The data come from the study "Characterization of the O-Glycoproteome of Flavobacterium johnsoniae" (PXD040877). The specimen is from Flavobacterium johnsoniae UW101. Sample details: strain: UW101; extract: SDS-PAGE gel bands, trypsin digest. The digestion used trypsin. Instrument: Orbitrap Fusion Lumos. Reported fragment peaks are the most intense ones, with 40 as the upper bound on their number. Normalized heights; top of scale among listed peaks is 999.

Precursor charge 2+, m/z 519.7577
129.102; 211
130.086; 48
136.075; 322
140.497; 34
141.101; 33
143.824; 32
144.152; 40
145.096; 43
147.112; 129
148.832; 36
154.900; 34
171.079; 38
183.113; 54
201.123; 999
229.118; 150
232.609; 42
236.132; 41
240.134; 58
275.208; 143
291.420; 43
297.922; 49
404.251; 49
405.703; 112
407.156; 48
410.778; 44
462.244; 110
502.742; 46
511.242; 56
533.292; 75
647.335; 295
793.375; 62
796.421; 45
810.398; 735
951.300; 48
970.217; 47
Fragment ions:
  147.112 y1
  275.208 y2
  404.251 y3
  533.292 y4
  647.335 y5
  810.398 y6
  405.703 y6^2
  462.244 y7^2
  229.118 b2
  129.102 y1-18
  130.086 y1-17
  793.375 y6-17
  201.123 a2
  511.242 precursor-17^2
  407.156 YNE internal
  136.075 imm(Y)
Likeliest peptide: DLYNEEKK
Chance of being right: 99%
PTMs: none; Formula: C45H71N11O17; Calculated mass: 1037.5029 Da; Precursor error: -2.0 ppm; Matched intensity: 81%; Bonds covered: 7 of 7; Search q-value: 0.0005; Source protein: Candidate beta-D-/alpha-L glycosyltransferase Glycosyltransferase family 2 (Fjoh_2515, A5FGX7); Residues: 208-215; Organism: Flavobacterium johnsoniae; Neutral mass: 1037.501 Da; Order taken from the database: none